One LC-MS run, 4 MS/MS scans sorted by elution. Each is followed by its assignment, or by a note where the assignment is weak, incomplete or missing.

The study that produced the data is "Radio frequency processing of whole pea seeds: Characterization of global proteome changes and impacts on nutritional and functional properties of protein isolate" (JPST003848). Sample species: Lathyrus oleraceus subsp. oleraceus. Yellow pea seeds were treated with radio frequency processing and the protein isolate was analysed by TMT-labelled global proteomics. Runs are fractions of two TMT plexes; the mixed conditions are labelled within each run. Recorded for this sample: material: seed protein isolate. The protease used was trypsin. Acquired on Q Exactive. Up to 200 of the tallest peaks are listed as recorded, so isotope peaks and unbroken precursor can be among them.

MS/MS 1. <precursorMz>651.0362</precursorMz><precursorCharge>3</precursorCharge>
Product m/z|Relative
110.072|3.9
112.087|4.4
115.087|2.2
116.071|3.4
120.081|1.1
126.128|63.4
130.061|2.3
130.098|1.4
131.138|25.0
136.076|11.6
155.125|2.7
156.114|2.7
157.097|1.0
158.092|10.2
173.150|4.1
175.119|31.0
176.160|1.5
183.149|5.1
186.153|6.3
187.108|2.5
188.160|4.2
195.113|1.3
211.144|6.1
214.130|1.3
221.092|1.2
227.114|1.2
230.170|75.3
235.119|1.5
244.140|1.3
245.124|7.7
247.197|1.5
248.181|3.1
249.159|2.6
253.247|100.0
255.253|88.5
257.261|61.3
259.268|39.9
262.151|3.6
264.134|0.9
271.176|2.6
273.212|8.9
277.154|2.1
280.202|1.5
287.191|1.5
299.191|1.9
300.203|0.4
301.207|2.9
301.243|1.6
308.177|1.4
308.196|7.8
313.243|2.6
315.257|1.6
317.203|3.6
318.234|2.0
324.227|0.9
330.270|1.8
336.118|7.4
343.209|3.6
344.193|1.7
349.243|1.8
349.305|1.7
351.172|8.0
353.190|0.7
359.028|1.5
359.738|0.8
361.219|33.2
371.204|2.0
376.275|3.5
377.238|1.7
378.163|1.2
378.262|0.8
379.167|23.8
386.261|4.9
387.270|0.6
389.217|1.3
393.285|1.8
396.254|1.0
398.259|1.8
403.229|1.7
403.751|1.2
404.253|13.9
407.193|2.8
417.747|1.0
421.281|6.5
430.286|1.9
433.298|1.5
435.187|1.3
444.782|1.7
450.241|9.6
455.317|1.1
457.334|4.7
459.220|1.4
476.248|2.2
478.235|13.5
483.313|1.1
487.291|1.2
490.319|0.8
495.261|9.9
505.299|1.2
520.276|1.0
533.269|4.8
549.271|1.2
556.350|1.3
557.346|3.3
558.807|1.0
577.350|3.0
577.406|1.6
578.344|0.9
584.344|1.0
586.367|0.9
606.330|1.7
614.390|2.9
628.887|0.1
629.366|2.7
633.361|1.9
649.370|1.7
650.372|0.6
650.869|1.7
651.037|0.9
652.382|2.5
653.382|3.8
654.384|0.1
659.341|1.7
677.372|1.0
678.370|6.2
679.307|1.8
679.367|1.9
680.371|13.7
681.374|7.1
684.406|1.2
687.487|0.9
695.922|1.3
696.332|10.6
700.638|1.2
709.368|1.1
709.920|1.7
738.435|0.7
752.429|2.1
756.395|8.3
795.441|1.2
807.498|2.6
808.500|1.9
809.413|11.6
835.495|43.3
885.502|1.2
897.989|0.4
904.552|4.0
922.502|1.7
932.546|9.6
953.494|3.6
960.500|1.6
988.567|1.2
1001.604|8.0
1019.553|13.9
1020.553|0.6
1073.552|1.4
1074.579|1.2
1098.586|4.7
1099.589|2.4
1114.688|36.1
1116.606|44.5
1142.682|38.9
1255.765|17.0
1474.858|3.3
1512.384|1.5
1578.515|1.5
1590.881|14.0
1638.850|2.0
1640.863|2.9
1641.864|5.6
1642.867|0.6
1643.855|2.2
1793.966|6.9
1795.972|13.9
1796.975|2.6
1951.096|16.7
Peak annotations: 175.119 y(1) +R; 262.151 y(2) +S; 361.219 y(3) +V; 476.248 y(4) +D; 533.269 y(5) +G; 696.332 y(6) +Y; 809.413 y(7) +I; 922.502 y(8) +I; 1019.553 y(9) +P; 1116.606 y(10) +P; 558.807 y(10) 2+; 379.167 b(1) +[+229.1629]-C[+45.9877]; 478.235 b(2) +V; 835.495 b(3) +K[+229.1629]; 932.546 b(4) +P; 1142.682 b(6) +PI; 1255.765 b(7) +I; 709.920 b(8) 2+ +Y; 738.435 b(9) 2+ +G; 1590.881 b(10) +D; 158.092 y(1)-NH3; 244.140 y(2)-H2O; 245.124 y(2)-NH3; 343.209 y(3)-H2O; 344.193 y(3)-NH3; 459.220 y(4)-NH3; 679.307 y(6)-NH3; 1098.586 y(10)-H2O; 351.172 a(1); 450.241 a(2); 807.498 a(3); 904.552 a(4); 1114.688 a(6); 651.037 precursor 3+; 1951.096 precursor; 308.196 internal PPI; 324.227 internal PII; 336.118 internal YGD; 421.281 internal PPII; 435.187 internal YGDV; 487.291 internal PIIY; 584.344 internal PPIIY; 659.341 internal PIIYGD; 112.087 R-NH3 immonium; 136.076 Y immonium; 230.170 whole tag; 126.128 tag reporter; 131.138 tag reporter; 808.500 a(3) isotope; 1020.553 y(9) isotope; 1099.589 y(10)-H2O isotope
Interpretation: [+229.1629]-C[+45.9877]VK[+229.1629]PPIIYGDVSR
Reliability: high

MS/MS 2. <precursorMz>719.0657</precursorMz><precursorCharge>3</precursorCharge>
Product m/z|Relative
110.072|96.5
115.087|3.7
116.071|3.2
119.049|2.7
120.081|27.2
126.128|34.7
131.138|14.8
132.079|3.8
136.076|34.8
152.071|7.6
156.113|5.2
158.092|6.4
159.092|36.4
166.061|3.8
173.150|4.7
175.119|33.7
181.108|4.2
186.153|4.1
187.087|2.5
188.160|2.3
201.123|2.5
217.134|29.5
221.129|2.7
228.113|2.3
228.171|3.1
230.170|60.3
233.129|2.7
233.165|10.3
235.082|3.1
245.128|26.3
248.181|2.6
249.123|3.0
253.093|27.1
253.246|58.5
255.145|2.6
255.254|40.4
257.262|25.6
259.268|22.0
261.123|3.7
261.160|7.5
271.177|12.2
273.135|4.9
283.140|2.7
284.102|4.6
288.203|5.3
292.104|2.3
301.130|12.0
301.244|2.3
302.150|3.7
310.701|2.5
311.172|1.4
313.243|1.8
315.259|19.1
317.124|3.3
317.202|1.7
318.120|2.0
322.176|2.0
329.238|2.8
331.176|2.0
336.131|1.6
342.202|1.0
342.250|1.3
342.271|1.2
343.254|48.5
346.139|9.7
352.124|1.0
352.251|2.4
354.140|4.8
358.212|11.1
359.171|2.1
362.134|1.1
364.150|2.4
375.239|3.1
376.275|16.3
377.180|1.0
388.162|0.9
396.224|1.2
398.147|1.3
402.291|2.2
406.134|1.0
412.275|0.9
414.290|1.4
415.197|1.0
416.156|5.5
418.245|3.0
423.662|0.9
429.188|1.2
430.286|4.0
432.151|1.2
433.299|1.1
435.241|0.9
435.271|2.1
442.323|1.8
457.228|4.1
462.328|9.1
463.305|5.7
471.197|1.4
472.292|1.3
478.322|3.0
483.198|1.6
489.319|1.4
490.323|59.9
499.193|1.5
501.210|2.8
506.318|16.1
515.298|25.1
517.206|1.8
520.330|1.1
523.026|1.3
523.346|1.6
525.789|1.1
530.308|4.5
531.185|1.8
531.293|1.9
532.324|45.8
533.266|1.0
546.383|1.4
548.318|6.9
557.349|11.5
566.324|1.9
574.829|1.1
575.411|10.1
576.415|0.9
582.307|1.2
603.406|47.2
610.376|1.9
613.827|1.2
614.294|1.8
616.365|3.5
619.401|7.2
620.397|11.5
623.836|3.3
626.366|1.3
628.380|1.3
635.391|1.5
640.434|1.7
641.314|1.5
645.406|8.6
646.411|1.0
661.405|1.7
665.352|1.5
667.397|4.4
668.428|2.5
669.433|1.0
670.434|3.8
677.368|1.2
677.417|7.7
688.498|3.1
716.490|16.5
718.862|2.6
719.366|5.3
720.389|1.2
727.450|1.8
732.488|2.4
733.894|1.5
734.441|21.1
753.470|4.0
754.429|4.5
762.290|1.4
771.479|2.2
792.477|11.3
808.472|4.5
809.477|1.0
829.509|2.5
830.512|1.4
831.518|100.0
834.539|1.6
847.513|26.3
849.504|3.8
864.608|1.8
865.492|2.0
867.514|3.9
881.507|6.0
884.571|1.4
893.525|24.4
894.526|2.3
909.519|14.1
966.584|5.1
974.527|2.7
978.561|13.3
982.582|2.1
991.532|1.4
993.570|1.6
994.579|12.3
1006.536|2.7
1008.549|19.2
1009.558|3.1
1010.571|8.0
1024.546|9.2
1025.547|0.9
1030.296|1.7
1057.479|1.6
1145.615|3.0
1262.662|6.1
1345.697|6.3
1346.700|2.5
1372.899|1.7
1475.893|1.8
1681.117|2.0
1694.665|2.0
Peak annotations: no assignments
Interpretation: unassigned

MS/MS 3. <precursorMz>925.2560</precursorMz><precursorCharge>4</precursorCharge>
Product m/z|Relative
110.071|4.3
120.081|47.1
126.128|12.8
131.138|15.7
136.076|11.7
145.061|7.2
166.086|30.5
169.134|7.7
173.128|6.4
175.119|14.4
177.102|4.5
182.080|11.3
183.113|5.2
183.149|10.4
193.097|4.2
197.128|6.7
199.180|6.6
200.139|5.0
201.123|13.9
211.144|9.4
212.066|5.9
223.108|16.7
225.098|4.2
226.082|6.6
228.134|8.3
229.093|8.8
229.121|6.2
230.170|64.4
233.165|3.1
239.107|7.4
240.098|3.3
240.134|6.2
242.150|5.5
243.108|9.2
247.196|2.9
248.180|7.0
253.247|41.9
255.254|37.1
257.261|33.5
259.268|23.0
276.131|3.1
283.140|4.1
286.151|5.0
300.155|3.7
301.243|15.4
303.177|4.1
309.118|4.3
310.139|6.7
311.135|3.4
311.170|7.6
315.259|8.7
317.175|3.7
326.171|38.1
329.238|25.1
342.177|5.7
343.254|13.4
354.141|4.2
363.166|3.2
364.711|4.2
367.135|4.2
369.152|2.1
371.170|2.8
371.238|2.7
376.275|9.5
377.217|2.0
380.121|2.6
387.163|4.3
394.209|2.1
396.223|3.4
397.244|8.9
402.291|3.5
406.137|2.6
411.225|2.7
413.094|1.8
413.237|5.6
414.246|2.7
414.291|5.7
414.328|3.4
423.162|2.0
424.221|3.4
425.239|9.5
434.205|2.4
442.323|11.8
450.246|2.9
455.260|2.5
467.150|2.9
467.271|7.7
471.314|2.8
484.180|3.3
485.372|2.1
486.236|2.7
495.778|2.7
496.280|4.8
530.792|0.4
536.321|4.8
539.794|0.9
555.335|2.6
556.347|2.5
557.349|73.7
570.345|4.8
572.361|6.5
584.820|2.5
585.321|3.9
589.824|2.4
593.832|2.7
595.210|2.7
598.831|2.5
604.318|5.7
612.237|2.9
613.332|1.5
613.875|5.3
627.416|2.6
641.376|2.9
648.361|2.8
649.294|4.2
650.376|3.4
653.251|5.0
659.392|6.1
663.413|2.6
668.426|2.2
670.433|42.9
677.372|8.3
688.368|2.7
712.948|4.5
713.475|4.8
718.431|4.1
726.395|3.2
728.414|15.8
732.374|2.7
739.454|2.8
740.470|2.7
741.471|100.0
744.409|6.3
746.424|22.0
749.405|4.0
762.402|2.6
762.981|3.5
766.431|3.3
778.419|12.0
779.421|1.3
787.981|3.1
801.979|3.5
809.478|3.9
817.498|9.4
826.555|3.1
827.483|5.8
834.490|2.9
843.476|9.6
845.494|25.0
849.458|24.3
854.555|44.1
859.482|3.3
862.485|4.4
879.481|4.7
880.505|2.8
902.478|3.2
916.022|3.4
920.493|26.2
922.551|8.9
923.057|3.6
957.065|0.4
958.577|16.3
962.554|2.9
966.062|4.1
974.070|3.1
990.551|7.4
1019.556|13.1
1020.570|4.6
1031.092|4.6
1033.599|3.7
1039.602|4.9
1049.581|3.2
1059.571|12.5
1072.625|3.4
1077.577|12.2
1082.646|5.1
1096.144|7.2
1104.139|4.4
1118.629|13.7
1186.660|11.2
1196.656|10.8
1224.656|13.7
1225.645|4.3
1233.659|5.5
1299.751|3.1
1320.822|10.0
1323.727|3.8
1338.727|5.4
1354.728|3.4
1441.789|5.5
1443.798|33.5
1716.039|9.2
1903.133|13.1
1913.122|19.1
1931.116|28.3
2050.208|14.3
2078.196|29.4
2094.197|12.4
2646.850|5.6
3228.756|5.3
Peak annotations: 175.119 y(1) +R; 303.177 y(2) +Q; 677.372 y(5) +FNL; 778.419 y(6) +T; 849.458 y(7) +A; 920.493 y(8) +A; 1019.556 y(9) +V; 1118.629 y(10) +V; 1233.659 y(11) +D; 1443.798 y(13) +PL; 286.151 y(2)-NH3; 902.478 y(8)-H2O; 990.551 y(18)-H2O 2+; 1077.577 y(20)-H2O 2+; 120.081 F immonium; 230.170 whole tag; 126.128 tag reporter; 131.138 tag reporter; 779.421 y(6) isotope
Interpretation: [TMT6plex]-TNDRAGIARLAGTSSVIN[Deamidated]NLPLDVVAATFNLQR
Reliability: very low
Alternatives: [TMT6plex]-TNDRAGIARLAGTSSVINN[Deamidated]LPLDVVAATFNLQR (very low); [TMT6plex]-TN[Deamidated]DRAGIARLAGTSSVINNLPLDVVAATFNLQR (very low); [TMT6plex]-TNDRAGIARLAGTSSVINNLPLDVVAATFNLQR picked at isotope +1 (very low)
The 1 Da shift has two readings: isotope or deamidation.

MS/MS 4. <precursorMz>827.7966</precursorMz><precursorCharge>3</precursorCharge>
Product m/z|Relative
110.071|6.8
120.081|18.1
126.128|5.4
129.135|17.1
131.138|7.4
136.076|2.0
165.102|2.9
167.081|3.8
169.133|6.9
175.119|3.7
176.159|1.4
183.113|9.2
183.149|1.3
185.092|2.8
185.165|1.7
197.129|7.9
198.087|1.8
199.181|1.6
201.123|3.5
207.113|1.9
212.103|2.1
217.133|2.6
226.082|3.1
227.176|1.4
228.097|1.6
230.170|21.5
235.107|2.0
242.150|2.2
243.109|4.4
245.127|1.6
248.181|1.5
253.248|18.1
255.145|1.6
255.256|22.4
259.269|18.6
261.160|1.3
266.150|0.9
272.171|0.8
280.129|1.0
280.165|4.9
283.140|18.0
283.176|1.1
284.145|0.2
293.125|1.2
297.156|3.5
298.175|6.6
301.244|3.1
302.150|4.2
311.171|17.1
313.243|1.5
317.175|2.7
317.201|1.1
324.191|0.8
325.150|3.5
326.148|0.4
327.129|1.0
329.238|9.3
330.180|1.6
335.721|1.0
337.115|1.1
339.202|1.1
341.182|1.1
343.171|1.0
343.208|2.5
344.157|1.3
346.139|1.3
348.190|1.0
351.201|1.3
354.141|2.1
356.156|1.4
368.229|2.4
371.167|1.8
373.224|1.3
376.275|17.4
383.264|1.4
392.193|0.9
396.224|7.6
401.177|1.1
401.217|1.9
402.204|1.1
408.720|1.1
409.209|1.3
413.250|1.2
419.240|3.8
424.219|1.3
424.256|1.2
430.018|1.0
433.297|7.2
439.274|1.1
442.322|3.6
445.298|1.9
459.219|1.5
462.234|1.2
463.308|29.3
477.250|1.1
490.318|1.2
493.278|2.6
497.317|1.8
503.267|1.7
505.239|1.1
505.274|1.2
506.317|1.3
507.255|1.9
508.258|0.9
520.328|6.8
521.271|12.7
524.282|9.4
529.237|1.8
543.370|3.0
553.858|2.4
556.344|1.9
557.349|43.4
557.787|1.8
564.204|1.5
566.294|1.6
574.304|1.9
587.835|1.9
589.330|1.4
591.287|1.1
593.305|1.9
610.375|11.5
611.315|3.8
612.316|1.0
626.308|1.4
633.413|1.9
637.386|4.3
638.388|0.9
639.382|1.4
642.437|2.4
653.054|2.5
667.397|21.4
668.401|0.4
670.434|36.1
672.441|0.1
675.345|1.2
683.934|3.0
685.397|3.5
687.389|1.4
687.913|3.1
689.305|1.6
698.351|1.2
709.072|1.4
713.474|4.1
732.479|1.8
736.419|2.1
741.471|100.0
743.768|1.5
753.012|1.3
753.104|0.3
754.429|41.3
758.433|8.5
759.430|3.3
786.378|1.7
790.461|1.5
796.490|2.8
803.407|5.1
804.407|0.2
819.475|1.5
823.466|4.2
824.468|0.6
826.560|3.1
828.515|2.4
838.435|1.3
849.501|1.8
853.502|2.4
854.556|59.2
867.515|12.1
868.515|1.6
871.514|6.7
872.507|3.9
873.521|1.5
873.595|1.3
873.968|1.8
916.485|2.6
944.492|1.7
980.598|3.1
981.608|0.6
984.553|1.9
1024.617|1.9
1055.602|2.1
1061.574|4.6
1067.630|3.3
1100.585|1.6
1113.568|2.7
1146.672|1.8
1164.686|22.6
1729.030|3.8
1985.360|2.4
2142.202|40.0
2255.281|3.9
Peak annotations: 376.275 y(1) +K[TMT6plex]; 490.318 y(2) +N; 637.386 y(3) +F; 823.466 y(4) +W; 505.274 y(5) 2+ +W; 503.267 b(3) +[TMT6plex]-TGD; 574.304 b(4) +A; 687.389 b(5) +L; 758.433 b(6) +A; 871.514 b(7) +L; 853.502 b(7)-H2O; 120.081 F immonium; 230.170 whole tag; 126.128 tag reporter; 129.135 tag reporter; 131.138 tag reporter; 638.388 y(3) isotope; 759.430 b(6) isotope; 824.468 y(4) isotope
Interpretation: [TMT6plex]-TGDALALPFGVVTWWFNK[TMT6plex] picked at isotope +1
Reliability: low